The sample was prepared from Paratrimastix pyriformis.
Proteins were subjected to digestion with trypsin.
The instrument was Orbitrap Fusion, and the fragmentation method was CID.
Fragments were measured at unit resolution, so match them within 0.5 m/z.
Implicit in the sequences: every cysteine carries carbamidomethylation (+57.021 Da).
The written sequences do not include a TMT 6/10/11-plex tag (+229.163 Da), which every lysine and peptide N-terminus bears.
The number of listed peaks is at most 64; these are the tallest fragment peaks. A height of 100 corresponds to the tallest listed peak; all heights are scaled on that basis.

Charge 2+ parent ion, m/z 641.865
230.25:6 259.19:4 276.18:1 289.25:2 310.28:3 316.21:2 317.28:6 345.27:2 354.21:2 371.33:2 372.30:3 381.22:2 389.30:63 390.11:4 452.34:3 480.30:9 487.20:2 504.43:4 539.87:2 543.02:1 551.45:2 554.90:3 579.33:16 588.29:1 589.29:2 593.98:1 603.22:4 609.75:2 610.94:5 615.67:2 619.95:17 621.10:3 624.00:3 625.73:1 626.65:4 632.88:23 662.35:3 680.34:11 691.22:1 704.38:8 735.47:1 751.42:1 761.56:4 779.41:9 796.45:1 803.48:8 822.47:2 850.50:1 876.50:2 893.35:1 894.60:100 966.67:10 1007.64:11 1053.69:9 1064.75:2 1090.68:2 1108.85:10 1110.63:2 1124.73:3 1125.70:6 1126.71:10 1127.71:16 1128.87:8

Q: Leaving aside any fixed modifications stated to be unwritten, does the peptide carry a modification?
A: No.

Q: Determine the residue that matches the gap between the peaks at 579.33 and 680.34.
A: Peak-to-peak difference 101.01; matches threonine (T), residue mass 101.05.

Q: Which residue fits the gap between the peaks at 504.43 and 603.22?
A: A gap of 98.79 fits valine (V), residue mass 99.07.

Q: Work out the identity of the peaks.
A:
259.19 y2-NH3
317.28 b1
371.33 y3-H2O
372.30 y3-NH3
389.30 y3
390.11 y3 isotope
452.34 a2
480.30 b2
504.43 y4
551.45 a3
579.33 b3
603.22 y5
632.88 prec-H2O++
662.35 b4-H2O
680.34 b4
704.38 y6
761.56 b5-H2O
779.41 b5
803.48 y7
894.60 b6
966.67 y8
1007.64 b7
1108.85 b8

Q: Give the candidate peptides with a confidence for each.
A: SYVTVDLTR (confidence 99%)

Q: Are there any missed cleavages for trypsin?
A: No, none.